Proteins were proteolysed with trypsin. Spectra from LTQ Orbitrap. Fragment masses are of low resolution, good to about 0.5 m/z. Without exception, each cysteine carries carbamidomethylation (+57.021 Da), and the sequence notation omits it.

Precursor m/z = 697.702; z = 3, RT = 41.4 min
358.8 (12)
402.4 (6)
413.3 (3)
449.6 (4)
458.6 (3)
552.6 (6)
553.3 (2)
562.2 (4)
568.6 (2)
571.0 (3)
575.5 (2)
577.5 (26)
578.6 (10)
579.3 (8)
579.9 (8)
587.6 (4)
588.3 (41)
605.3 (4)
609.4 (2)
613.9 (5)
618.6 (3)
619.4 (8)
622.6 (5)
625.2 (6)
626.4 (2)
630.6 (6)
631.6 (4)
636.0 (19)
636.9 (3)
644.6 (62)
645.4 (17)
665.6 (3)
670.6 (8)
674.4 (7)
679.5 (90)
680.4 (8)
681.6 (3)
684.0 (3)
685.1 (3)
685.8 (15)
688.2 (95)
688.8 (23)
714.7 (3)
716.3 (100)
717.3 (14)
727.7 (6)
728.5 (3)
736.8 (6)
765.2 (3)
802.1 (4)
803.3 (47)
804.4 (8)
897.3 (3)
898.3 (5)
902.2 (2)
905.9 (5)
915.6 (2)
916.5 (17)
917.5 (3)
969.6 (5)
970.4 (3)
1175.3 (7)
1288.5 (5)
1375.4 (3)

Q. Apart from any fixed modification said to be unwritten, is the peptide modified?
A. Yes, the peptide has a heavy SILAC label on R5 and a heavy SILAC label on K21.

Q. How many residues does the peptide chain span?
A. It has 21 residues.

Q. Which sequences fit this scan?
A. {"AENQR[Label:13C(6)]PAEDSALSPGPLAGAK[Label:13C(6)]": 0.99}

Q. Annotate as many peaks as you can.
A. 716.3 (y8), 688.2 (b13^2), 679.5 (b13-H2O^2), 644.6 (b12^2), 803.3 (y9), 588.3 (b11^2), 636.0 (b12-H2O^2), 916.5 (y10), 717.3 (y8 13C), 358.8 (y8^2), 579.3 (b11-H2O^2), 619.4 (y7), 804.4 (y9 13C), 1175.3 (b11), 736.8 (b14^2), 552.6 (b10^2), 1288.5 (b12), 905.9 (b18^2), 562.2 (y6), 605.3 (b5), 765.2 (b15^2), 1375.4 (b13), 917.5 (y10 13C), 458.6 (y10^2), 902.2 (b8)

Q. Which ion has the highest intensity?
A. That peak, m/z 716.3, is y8: the last 8 residues (PGPLAGAK), charge 1+.

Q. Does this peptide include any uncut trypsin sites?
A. No missed cleavages.

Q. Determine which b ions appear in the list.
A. b5, b8, b10, b11, b12, b13, b14, b15 and b18.

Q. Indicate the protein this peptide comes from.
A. Leucine-rich repeat flightless-interacting protein 1 (Lrrfip1, Q3UZ39), residues 290 to 310.